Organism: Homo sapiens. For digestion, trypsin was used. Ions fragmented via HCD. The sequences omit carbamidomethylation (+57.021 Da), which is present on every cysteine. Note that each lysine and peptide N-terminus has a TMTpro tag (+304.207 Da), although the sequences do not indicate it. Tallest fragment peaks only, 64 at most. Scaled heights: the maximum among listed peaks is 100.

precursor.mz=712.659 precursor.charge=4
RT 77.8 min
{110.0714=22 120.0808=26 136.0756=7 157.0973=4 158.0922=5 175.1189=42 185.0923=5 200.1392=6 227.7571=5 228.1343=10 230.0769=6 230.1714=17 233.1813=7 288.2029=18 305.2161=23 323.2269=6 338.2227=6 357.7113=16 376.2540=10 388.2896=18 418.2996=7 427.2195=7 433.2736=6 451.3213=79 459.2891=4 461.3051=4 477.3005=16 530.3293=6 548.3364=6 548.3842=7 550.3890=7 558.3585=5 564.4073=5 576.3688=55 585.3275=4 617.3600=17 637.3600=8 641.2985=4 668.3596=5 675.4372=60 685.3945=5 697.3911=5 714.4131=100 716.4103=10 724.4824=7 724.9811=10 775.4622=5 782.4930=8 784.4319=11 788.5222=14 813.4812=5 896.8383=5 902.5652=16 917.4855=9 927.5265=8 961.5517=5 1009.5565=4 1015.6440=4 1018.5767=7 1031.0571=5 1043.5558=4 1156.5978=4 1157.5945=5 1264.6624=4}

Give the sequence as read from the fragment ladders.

A precursor at m/z 712.659 with charge 4+ means a neutral mass of 2846.607 Da.

Beginning at water plus a proton (19.018), read the y ions from the C-terminus:
y1 175.1189: +156.1011 = R
y2 288.2029: +113.0840 = L/I
y4 530.3293: +242.1264 = a gap, perhaps E + L/I
y5 617.3600: +87.0307 = S
y6 714.4131: +97.0531 = P
y7 813.4812: +99.0681 = V
y8 927.5265: +114.0453 = N
y10 1156.5978: +229.0713 = a gap, perhaps D + N
From: last y ion; to: whole peptide (MH+); difference: 1691.02 = a gap, not read here

The b ions, taken from the N-terminus, build up from a proton (1.007):
b1 376.2540: +375.2467 = A with the terminal +304.21
b2 477.3005: +101.0465 = T
b3 576.3688: +99.0683 = V
b4 675.4372: +99.0684 = V
b5 788.5222: +113.0850 = L/I
b6 902.5652: +114.0430 = N
b7 1015.6440: +113.0788 = L/I

Given the precursor mass, the b ion at 1015.6440 and the y ion at 1156.5978 break bonds that are 676.38 apart: a gap, not read here

From these steps alone: ATVVLNL[676.38 Da][229.0713 Da]NVPS[242.1264 Da]LR. I and L are not distinguished.

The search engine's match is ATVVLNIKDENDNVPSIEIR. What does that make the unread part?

Gap 676.38 -> K[+304.2071]DE (676.372)
Gap 229.0713 -> ND (229.070)
Gap 242.1264 -> IE (242.127)
Peptide mass: 2846.600 Da (calculated).

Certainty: confident
Interpreted peaks:
- 157.0973: internal-PS-CO
- 158.0922: y1-NH3
- 175.1189: y1
- 185.0923: internal-PS
- 200.1392: internal-LN-CO
- 228.1343: internal-LN
- 230.0769: internal-ND
- 288.2029: y2
- 305.2161: whole tag
- 357.7113: y6²⁺
- 376.2540: b1
- 427.2195: internal-PSIE
- 459.2891: b2-H2O
- 477.3005: b2
- 530.3293: y4
- 548.3364: internal-KD
- 558.3585: b3-H2O
- 576.3688: b3
- 617.3600: y5
- 675.4372: b4
- 697.3911: y6-NH3
- 714.4131: y6
- 724.4824: b8²⁺
- 724.9811: b8²⁺ M+1
- 775.4622: internal-NIKD
- 788.5222: b5
- 813.4812: y7
- 902.5652: b6
- 927.5265: y8
- 1009.5565: b13-NH3²⁺
- 1015.6440: b7
- 1156.5978: y10
- 1157.5945: y10 M+1